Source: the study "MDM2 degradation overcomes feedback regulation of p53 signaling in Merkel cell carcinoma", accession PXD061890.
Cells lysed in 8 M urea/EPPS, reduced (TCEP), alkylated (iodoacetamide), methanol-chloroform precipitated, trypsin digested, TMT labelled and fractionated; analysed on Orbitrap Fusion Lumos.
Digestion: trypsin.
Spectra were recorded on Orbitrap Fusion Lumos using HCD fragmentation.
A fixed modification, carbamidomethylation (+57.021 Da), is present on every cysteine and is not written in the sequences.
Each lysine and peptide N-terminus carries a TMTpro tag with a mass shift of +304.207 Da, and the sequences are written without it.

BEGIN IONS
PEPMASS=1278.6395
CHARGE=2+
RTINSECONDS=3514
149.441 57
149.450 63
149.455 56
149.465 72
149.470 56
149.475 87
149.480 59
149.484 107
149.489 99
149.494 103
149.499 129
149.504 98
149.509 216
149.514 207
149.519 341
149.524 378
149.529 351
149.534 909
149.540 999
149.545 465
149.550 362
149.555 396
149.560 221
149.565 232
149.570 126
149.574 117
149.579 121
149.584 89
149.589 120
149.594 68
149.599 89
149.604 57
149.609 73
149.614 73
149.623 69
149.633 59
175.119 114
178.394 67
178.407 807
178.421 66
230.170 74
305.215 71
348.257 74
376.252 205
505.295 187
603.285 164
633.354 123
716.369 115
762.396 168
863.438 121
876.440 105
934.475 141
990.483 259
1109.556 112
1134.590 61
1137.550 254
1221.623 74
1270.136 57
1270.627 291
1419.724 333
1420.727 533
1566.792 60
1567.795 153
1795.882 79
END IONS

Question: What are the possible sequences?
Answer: AEQENNFPTSSIAFLGQNER [high, 99%]

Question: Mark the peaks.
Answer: 175.119 -> y1+ | 305.215 -> tag ion | 348.257 -> a1+ | 376.252 -> b1+ | 505.295 -> b2+ | 603.285 -> y5+ | 633.354 -> b3+ | 716.369 -> y6+ | 762.396 -> b4+ | 863.438 -> y7+ | 876.440 -> b5+ | 934.475 -> y8+ | 990.483 -> b6+ | 1109.556 -> a7+ | 1134.590 -> y10+ | 1137.550 -> b7+ | 1221.623 -> y11+ | 1419.724 -> y13+ | 1420.727 -> y13+ isotope | 1566.792 -> y14+

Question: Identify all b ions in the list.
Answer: b1, b2, b3, b4, b5, b6 and b7.

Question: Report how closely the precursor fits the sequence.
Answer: theoretical_mz=1278.6361; error=+2.6 ppm.

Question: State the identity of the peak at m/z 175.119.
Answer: At m/z 175.119: y1+, corresponding to the last residue (R), charge 1+.